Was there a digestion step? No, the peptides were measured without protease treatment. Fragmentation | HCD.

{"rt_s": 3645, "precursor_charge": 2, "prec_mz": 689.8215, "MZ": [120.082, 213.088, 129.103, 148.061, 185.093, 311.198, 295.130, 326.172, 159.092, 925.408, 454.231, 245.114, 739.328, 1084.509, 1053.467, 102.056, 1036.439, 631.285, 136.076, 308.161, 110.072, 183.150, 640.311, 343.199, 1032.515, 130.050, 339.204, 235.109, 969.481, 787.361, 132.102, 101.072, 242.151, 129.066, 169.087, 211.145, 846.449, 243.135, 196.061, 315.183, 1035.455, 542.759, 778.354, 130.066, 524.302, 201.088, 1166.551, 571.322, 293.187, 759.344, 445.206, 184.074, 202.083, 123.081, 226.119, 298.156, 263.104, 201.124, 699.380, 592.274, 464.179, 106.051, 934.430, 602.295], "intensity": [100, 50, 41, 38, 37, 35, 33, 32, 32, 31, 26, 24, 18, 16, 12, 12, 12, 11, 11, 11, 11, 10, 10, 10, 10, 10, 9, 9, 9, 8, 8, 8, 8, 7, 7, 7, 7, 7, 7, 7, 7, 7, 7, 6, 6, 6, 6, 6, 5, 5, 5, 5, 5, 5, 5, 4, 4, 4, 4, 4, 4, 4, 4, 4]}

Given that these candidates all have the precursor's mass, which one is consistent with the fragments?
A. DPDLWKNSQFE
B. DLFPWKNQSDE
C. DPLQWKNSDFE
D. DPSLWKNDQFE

Option C: DPLQWKNSDFE. The matched b and y ions number 6 for A, 1 for B, 13 for C and 6 for D.

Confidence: 99%
Peak labels: {"imm(Q)": 101.072, "imm(E)": 102.056, "imm(F)": 120.082, "y1-H2O": 130.050, "y1": 148.061, "imm(W)": 159.092, "internal PL-CO": 183.150, "internal NS-H2O": 184.074, "a2": 185.093, "internal NS": 202.083, "internal PL": 211.145, "b2": 213.088, "internal DF-CO": 235.109, "internal LQ": 242.151, "internal DF": 263.104, "y2": 295.130, "b3-H2O": 308.161, "internal WK": 315.183, "b3": 326.172, "internal PLQ": 339.204, "internal KNSD": 445.206, "b4": 454.231, "internal NSDF": 464.179, "b9++": 542.759, "b5": 640.311, "y6": 739.328, "y7": 925.408, "b8": 969.481, "y8-H2O": 1035.455, "y8-NH3": 1036.439, "y8": 1053.467, "b9": 1084.509, "y9": 1166.551}
Apparently also in the isolation window: ASWGEFQARVPE [z=2] - y2 245.114, y5 571.322, y6 699.380, y7 846.449, y9 1032.515